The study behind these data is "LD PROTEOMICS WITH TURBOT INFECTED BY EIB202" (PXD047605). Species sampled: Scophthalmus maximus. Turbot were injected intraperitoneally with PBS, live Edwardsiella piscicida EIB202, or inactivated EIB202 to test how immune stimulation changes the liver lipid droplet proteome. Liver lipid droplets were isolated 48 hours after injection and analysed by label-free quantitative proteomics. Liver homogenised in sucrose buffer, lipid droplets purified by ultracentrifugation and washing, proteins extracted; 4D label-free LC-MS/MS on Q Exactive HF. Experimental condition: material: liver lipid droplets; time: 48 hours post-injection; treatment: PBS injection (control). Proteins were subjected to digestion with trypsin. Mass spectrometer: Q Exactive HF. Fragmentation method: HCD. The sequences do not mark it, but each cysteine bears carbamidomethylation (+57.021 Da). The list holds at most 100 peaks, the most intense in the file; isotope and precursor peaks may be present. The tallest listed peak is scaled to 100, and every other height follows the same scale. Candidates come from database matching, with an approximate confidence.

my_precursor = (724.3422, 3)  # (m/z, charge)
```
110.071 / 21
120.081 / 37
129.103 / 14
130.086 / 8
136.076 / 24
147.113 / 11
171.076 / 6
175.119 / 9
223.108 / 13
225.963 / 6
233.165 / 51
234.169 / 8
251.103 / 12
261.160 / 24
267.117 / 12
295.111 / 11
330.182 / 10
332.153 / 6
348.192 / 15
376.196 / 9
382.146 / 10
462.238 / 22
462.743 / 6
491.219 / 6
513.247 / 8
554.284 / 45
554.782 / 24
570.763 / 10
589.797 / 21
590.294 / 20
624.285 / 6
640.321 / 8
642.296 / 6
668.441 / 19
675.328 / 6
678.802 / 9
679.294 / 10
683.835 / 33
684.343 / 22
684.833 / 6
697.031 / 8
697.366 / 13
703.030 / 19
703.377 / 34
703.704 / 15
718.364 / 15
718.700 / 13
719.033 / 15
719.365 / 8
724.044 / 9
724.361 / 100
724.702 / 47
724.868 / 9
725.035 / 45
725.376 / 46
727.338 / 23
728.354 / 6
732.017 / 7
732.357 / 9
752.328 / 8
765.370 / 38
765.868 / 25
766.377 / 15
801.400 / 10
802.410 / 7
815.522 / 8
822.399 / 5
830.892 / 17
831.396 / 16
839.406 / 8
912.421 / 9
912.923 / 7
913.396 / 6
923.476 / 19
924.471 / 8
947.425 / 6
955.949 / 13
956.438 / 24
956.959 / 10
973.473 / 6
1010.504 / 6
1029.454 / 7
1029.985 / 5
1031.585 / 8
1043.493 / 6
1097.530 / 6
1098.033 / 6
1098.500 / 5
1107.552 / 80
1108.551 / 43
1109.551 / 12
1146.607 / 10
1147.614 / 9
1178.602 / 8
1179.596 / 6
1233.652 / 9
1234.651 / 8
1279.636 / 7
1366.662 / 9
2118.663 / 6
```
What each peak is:
110.071  Imm-H
120.081  Imm-F
136.076  Imm-Y
175.119  y1
223.108  internal SY-CO
233.165  a2
234.169  a2 iso1
251.103  internal SY
261.160  b2
267.117  internal YM-CO
295.111  internal YM
330.182  b3-H2O
348.192  b3
376.196  y3
382.146  internal SYM
462.238  y8 2+
462.743  y8 2+ iso1
491.219  y4
554.284  y10 2+
554.782  y10 2+ iso1
589.797  y11 2+
590.294  y11 2+ iso1
624.285  b5-H2O
640.321  y12 2+
642.296  b5
675.328  y13-NH3 2+
683.835  y13 2+
727.338  y6
765.370  y14 2+
765.868  y14 2+ iso1
830.892  y15 2+
831.396  y15 2+ iso1
912.421  y16 2+
912.923  y16 2+ iso1
923.476  y8
947.425  y17-NH3 2+
955.949  y17 2+
1010.504  y9
1029.454  y18 2+
1107.552  y10
1108.551  y10 iso1
1109.551  y10 iso2
1178.602  y11
1179.596  y11 iso1
1279.636  y12
1366.662  y13
Proposed peptides:
#1 LFSYMYSTAPSPVHVDNSR (prob. 90%)
PTMs: none | Bond coverage: 15 of 18 | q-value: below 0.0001